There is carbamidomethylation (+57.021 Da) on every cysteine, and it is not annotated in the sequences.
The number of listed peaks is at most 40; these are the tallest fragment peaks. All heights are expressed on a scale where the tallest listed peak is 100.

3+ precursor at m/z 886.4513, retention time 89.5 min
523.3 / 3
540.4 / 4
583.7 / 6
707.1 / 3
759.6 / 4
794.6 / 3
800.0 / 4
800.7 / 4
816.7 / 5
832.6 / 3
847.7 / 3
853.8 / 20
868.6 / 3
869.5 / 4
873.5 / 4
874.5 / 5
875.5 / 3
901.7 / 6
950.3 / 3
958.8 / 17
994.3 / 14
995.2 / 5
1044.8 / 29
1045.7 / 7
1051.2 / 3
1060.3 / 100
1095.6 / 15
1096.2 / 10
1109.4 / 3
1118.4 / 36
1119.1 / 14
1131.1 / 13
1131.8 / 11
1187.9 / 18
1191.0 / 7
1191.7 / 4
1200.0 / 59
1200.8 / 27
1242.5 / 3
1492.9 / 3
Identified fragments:
  759.6 y6
  874.5 y7
  816.7 y13++
  901.7 y15++
  958.8 y16++
  994.3 y17++
  1044.8 y18++
  1118.4 y19++
  1200.0 y20++
  853.8 y21+++
  875.5 y7 isotope
ID: VCYFTANGITHIDYKDTELLKR 0.99
Calculated monoisotopic mass: 2656.3319 Da
Intensity explained: 41%
Cleavages seen: 10 of 21
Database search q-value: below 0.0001
From protein: Small ribosomal subunit protein bS18 (rpsR, A6QE49)
Organism: Staphylococcus aureus
Neutral mass: 2656.332 Da

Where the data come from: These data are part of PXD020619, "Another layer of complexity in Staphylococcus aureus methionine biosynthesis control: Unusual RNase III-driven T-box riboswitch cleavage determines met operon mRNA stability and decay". The sample comes from Staphylococcus aureus subsp. aureus str. Newman. The protein sample was treated with trypsin for digestion. Peptide fragmentation: CID. Fragment tolerance: 0.5 m/z.